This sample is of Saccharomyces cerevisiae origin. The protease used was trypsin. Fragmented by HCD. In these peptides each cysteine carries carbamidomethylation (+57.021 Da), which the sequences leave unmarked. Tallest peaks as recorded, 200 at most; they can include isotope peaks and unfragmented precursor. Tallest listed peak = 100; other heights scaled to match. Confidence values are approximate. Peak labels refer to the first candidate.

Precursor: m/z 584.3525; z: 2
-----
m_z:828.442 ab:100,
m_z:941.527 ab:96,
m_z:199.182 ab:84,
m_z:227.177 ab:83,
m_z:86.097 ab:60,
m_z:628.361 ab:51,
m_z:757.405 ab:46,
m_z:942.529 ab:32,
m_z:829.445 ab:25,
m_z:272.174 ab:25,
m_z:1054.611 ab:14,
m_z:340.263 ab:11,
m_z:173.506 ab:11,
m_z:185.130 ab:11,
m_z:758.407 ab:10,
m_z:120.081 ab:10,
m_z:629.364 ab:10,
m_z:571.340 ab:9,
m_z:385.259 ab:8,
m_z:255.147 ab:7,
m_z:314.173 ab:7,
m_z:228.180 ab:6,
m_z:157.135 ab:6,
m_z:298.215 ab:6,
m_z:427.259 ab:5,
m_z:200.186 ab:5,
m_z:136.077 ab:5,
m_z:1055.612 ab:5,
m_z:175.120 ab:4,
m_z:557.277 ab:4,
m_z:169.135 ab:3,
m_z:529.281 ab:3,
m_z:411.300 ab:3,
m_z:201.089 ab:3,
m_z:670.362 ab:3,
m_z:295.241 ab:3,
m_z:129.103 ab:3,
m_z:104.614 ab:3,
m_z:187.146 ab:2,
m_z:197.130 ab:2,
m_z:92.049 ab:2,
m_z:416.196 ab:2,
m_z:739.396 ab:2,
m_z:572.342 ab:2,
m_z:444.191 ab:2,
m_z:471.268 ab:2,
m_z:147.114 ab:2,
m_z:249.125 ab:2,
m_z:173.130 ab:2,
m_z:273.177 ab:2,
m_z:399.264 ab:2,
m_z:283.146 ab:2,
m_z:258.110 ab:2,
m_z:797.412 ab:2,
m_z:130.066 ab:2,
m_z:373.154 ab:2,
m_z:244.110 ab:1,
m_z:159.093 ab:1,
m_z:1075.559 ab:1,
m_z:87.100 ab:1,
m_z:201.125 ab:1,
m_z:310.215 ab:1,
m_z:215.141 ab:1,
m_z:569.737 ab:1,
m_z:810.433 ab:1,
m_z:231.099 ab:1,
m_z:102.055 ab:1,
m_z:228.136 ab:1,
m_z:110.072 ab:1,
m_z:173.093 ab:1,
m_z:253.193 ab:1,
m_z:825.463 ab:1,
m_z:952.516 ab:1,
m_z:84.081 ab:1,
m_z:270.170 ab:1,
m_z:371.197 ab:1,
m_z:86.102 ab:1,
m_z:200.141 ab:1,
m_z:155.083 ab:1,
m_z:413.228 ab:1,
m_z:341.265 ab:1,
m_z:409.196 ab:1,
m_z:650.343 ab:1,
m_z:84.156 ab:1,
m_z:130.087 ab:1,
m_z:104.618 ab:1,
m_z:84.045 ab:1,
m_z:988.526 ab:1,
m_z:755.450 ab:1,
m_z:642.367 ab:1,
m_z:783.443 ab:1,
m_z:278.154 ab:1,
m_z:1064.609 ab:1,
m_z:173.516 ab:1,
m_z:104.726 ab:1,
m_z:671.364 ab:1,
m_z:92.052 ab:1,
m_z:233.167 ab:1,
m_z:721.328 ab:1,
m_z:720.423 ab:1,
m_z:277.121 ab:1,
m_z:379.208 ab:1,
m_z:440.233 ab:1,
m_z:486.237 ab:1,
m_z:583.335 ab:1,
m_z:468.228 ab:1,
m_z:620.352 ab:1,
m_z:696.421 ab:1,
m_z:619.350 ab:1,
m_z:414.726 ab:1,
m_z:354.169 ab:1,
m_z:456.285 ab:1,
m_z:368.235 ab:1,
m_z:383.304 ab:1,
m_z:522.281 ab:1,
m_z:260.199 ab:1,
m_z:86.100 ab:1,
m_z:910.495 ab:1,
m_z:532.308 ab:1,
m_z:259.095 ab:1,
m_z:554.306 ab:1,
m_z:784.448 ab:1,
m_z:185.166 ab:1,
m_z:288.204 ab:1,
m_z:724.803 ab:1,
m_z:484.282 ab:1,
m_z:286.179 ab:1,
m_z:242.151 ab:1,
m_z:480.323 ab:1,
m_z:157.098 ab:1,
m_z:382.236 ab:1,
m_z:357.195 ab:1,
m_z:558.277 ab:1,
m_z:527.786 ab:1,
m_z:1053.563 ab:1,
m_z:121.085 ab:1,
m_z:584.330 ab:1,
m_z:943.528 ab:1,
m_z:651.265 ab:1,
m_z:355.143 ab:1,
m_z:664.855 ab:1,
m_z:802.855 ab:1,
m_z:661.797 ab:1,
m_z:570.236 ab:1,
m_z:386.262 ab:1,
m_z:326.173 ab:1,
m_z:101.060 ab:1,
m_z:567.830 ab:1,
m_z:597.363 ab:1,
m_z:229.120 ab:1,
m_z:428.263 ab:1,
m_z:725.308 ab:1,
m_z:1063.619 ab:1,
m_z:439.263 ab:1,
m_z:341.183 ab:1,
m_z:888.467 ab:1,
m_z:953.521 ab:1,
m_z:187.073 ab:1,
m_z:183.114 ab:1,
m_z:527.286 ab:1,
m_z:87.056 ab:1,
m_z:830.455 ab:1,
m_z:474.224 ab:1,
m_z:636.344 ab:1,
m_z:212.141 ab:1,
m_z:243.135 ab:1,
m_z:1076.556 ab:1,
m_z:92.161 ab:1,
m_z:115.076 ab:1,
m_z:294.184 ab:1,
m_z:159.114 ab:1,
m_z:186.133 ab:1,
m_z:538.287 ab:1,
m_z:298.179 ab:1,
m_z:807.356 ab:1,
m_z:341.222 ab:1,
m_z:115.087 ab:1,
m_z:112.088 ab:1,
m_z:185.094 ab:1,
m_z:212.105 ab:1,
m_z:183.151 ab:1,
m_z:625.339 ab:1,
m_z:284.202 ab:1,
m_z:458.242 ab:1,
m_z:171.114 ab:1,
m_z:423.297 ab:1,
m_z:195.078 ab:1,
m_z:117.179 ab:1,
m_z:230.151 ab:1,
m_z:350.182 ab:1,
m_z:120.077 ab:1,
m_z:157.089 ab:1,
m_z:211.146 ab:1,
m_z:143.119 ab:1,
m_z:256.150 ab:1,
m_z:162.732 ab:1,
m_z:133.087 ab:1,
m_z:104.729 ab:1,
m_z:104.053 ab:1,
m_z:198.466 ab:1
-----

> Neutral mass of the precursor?
From (m/z − 1.00728) × 2 we get 1166.690 Da.

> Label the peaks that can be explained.
y1 at 175.120 | y2 at 272.174 | y3 at 385.259 | y4 at 571.340 | y5 at 628.361 | y6 at 757.405 | y6++ at 379.208 | y7 at 828.442 | y7++ at 414.726 | y8 at 941.527 | y8++ at 471.268 | y9 at 1054.611 | b2 at 227.177 | b3 at 340.263 | b4 at 411.300 | b6 at 597.363 | b7 at 783.443 | y2-NH3 at 255.147 | y3-NH3 at 368.235 | y6-H2O at 739.396 | y7-H2O at 810.433 | a2 at 199.182 | a4 at 383.304 | a7 at 755.450 | int. IA-CO at 157.135 | int. AE-CO at 173.093 | int. IP-CO at 183.151 | int. IA at 185.130 | int. EG at 187.073 | int. AE at 201.089 | int. IP at 211.146 | int. GW at 244.110 | int. AEG at 258.110 | int. LIA at 298.215 | int. IAE at 314.173 | int. EGW-H2O at 355.143 | int. GWI at 357.195 | int. IAEG at 371.197 | int. EGW at 373.154 | int. LIAE at 427.259 | int. AEGW at 444.191 | int. EGWI at 486.237 | imm(E-H2O) at 84.045 | imm(L/I) at 86.097 | imm(E) at 102.055 | imm(R-NH3) at 112.088 | imm(W) at 159.093 | int. IA 13C at 186.133 | a2 13C at 200.186 | b2 13C at 228.180 | y2-NH3 13C at 256.150 | y2 13C at 273.177 | b3 13C at 341.265 | y3 13C at 386.262 | int. LIAE 13C at 428.263 | y4 13C at 572.342 | y5 13C at 629.364 | y6 13C at 758.407 | b7 13C at 784.448 | y7 13C at 829.445 | y7 13C2 at 830.455 | y8 13C at 942.529 | y8 13C2 at 943.528 | y9 13C at 1055.612

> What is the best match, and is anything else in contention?
ILIAEGWIPR [99%]

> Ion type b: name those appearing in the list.
b2, b3, b4, b6 and b7.

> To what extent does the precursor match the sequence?
+7.9 ppm, based on a calculated m/z of 584.3479.